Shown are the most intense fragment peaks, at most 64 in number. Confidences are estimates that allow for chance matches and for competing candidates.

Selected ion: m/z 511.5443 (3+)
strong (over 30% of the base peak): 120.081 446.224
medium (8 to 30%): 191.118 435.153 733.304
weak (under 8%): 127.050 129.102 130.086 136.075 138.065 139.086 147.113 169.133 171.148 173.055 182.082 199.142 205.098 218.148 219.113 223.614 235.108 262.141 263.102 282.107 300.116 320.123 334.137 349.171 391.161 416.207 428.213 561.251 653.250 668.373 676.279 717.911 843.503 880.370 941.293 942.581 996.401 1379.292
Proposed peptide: AFDGFDFGDDPSDK
Estimated confidence: near certain
Mods: none | Chemical formula: C68H89N15O26 | Explained intensity: 79% | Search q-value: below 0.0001 | Protein: Fibrinogen gamma chain (FGG, P02679) | Position in protein: 315-328 | Residues the ladder does not order: A1-F2, F5-D6
Annotated peaks:
* 147.113 = y1+
* 262.141 = y2+
* 349.171 = y3+
* 446.224 = y4+
* 223.614 = y4++
* 561.251 = y5+
* 676.279 = y6+
* 733.304 = y7+
* 880.370 = y8+
* 219.113 = b2+
* 334.137 = b3+
* 391.161 = b4+
* 653.250 = b6+
* 129.102 = y1-H2O+
* 130.086 = y1-NH3+
* 428.213 = y4-H2O+
* 191.118 = a2+
* 173.055 = internal DG
* 205.098 = internal GF
* 235.108 = internal FD-CO
* 263.102 = internal FD
* 320.123 = internal FDG
* 435.153 = internal DGFD
* 120.081 = imm(F)

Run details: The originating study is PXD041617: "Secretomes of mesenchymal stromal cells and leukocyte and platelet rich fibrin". The biological material was derived from Homo sapiens. The sample: material: L-PRF conditioned medium; extract: conditioned medium, 3 kDa ultrafiltration. The protein sample was treated with trypsin for digestion. Note that the data were acquired on LTQ Orbitrap Elite with HCD fragmentation.